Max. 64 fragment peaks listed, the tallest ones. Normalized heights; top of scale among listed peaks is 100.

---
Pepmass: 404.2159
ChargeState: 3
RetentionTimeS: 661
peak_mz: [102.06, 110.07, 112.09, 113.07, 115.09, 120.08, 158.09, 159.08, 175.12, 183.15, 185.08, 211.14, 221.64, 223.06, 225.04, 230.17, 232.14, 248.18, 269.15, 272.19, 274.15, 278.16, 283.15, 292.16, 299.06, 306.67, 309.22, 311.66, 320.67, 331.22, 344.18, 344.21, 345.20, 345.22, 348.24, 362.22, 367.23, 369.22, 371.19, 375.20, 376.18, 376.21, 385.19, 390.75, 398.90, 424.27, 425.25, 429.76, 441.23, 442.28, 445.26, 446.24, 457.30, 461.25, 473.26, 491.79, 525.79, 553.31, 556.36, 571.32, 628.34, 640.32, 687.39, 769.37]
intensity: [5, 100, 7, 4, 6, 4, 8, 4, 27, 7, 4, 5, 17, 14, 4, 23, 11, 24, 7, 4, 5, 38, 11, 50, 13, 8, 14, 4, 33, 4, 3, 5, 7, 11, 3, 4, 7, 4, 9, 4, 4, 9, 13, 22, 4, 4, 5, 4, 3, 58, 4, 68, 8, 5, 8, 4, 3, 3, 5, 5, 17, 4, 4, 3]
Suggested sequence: (+229.16)-TDHGEPLGR
Reliability: very strong, 99%
Mods: a TMT 6/10/11-plex tag on the N-terminus; Formula: C48[13C]4H84N15[15N]O17; Calculated monoisotopic mass: 1209.6305 Da; Matched intensity: 64%; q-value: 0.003
What each peak is:
* 102.06 = immonium E
* 110.07 = immonium H
* 112.09 = immonium R-NH3
* 158.09 = y1-NH3
* 175.12 = y1
* 183.15 = internal-PL-CO
* 211.14 = internal-PL
* 221.64 = y4²⁺
* 230.17 = tag ion
* 232.14 = y2
* 283.15 = b3-H2O²⁺
* 292.16 = b3²⁺
* 311.66 = b4-H2O²⁺
* 320.67 = b4²⁺
* 331.22 = b1
* 345.22 = y3
* 376.18 = b5-H2O²⁺
* 385.19 = b5²⁺
* 424.27 = y4-H2O
* 425.25 = y4-NH3
* 442.28 = y4
* 446.24 = b2
* 553.31 = y5-H2O
* 571.32 = y5
* 628.34 = y6
* 640.32 = b4
* 769.37 = b5

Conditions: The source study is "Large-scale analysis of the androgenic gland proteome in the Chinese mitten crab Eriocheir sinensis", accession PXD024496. The biological source of the sample is Eriocheir sinensis. Experimental condition: material: androgenic gland. The proteins were cleaved with trypsin. Measured on Q Exactive HF (HCD).